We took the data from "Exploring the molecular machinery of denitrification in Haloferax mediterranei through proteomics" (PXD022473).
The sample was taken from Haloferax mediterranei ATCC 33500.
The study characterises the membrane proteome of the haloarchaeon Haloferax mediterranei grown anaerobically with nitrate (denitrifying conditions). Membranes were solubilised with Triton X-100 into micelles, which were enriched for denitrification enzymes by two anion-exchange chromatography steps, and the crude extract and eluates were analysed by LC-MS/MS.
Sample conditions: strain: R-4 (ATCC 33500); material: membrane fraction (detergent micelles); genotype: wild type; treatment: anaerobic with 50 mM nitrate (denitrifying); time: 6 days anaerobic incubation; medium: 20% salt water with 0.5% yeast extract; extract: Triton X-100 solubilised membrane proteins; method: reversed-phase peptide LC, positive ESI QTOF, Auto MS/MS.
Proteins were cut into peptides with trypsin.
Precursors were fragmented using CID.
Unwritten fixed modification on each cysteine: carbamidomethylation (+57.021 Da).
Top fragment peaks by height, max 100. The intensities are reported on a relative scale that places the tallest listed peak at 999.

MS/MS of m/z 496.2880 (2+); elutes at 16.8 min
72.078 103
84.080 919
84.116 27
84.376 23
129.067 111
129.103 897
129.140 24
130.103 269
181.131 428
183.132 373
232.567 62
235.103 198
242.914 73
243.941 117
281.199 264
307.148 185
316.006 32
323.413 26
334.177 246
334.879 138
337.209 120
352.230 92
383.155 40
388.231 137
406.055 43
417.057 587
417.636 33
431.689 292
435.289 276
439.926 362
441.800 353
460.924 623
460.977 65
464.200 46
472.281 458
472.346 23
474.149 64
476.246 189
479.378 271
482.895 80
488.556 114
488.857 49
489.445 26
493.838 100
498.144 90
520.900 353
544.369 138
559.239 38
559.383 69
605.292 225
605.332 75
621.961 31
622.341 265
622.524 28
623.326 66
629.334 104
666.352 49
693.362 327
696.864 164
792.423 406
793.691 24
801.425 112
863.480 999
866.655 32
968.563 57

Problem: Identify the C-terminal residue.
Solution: R, that is, arginine.

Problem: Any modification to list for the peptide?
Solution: No, none.

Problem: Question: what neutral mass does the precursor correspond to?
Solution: The calculation (m/z − 1.00728) × 2 returns 990.561 Da.

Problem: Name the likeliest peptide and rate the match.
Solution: KAVAYAVNR
How sure: confident

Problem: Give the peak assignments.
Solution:
  863.480 y8
  84.080 Imm-K-17
  792.423 y7
  693.362 y6
  622.341 y5
  281.199 b3-18
  334.177 internal VAY
  388.231 y3
  72.078 Imm-V
  352.230 b4-18

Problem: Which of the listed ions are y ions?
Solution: y3, y5, y6, y7 and y8.

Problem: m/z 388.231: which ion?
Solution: The identity of the m/z 388.231 peak is y3: the last 3 residues (VNR), charge 1+.